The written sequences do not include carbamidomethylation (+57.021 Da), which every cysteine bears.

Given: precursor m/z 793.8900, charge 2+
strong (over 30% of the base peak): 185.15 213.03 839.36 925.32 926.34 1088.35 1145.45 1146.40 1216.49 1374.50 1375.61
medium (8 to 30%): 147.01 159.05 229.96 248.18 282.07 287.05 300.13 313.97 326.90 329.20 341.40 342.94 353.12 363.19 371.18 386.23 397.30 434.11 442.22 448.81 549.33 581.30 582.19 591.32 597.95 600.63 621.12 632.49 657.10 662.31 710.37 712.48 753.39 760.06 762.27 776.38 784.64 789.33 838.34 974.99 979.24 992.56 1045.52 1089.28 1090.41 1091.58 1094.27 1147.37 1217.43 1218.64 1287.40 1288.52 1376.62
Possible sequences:
1. VISAAGYSGAEFATDK, 0.99
Modifications: none | Elemental formula: C70H107N17O25 | Mass error: +1.9 ppm | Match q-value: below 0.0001 | Precursor neutral mass: 1585.765 Da | Order not fixed by the main ion series: V1-I2, G9-A10, T14-D15
Fragment ions:
147.01: y1
185.15: a2
213.03: b2
282.07: b3-H2O
300.13: b3
353.12: b4-H2O
363.19: y3
371.18: b4
434.11: y4
442.22: b5
581.30: y5
582.19: y5 isotope
662.31: b7
710.37: y6
838.34: y8
925.32: y9
926.34: y9 isotope
1088.35: y10
1089.28: y10 isotope
1145.45: y11
1146.40: y11 isotope
1216.49: y12
1217.43: y12 isotope
1287.40: y13
1374.50: y14
1375.61: y14 isotope

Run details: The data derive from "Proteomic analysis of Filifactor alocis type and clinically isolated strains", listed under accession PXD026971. The sample analysed here came from Filifactor alocis. Sample details: material: cells; medium: fastidious anaerobe agar; time: 3 days; extract: tryptic digest (PreOmics iST). Digestion of the proteins employed trypsin. These are HCD spectra acquired on Orbitrap Fusion. Fragments were measured at unit resolution, so match them within 0.5 m/z.